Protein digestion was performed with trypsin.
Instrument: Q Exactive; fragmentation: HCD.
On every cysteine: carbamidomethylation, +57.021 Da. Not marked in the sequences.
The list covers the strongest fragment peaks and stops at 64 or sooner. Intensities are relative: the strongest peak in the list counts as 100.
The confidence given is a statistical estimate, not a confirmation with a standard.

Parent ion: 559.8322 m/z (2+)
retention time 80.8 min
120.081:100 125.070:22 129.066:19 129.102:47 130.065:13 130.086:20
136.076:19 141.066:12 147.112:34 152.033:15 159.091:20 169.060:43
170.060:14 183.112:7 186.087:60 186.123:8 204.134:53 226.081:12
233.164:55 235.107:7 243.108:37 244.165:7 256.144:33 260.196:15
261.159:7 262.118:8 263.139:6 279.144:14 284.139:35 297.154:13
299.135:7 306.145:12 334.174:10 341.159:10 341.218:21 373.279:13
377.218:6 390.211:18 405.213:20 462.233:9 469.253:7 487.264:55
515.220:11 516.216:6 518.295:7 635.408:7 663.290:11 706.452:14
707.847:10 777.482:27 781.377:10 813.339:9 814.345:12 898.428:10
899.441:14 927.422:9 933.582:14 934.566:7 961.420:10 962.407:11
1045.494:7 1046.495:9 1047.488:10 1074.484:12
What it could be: {"GQGVAAYVILK": "confident"}
Modified residues: none; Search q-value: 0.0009; Measured neutral mass: 1117.650 Da; Order not shown by the fragments: G1-Q2, Y7-V8
Peak annotations:
mz,ion
129.10,y1-18
130.09,y1-17
136.08,Y immonium
147.11,y1
169.06,b2-17
186.09,b2
226.08,b3-17
243.11,b3
260.20,y2
306.15,AAY internal
334.17,AYV internal
373.28,y3
405.21,VAAY internal
635.41,y5
706.45,y6
777.48,y7
933.58,y9